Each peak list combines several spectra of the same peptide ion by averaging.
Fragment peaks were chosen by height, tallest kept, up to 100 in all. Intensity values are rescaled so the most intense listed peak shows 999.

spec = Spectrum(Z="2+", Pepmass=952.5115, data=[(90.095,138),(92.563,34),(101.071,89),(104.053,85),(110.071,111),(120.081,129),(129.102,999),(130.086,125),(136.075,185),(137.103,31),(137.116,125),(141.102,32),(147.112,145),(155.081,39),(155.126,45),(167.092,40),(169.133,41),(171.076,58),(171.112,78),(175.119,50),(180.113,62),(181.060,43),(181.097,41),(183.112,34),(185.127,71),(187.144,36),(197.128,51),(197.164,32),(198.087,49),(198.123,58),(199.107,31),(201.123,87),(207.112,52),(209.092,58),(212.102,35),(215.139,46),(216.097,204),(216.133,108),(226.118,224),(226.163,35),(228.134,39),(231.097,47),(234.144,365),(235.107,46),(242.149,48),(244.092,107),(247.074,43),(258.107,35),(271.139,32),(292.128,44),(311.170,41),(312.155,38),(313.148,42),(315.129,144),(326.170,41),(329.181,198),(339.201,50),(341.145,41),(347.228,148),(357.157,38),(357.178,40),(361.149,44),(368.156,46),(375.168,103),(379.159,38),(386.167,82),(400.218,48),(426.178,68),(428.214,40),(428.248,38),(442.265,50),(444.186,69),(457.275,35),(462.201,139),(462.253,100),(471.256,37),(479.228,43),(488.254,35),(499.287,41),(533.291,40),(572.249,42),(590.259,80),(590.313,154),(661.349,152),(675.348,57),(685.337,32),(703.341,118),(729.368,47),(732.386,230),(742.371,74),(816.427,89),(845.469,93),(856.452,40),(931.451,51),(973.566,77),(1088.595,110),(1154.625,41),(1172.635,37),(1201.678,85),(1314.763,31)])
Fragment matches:
101.07	Imm-Q
104.05	Imm-M
129.10	y1-H2O
130.09	y1-NH3
147.11	y1
216.13	y2-H2O
234.14	y2
244.09	internal-GAD
247.07	b2
271.14	internal-AAGA
311.17	internal-SQL-H2O
315.13	internal-AGAD
329.18	internal-SQL
347.23	y3
357.16	b3-H2O
357.18	internal-GADI
375.17	b3
428.25	internal-DKIA
442.27	internal-SQLI
444.19	b4-H2O
457.28	internal-KSQL
462.20	b4
462.25	y4
533.29	y5
572.25	b5-H2O
590.26	b5
590.31	y6
661.35	y7
675.35	a6
685.34	b6-H2O
703.34	b6
732.39	y8
816.43	b7
845.47	y9
931.45	b8
973.57	y10
1088.60	y11
1154.63	b10-H2O
1172.64	b10
1201.68	y12
1314.76	y13
Plausible peptides:
#1 MN(deam)KSQLIDKIAAGADISK: 99%
Chemical formula: C81H142N22O28S | Theoretical neutral mass: 1903.0085 Da | Backbone bonds with an ion: 16 of 17 | Source protein: DNA-binding protein HU-beta (hupB, P0ACF4) | Residues: 1-18 | Taxon: Escherichia coli | Residues whose order the peaks leave open: M1-N2

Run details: The sample derives from Escherichia coli. The fragments were produced by HCD.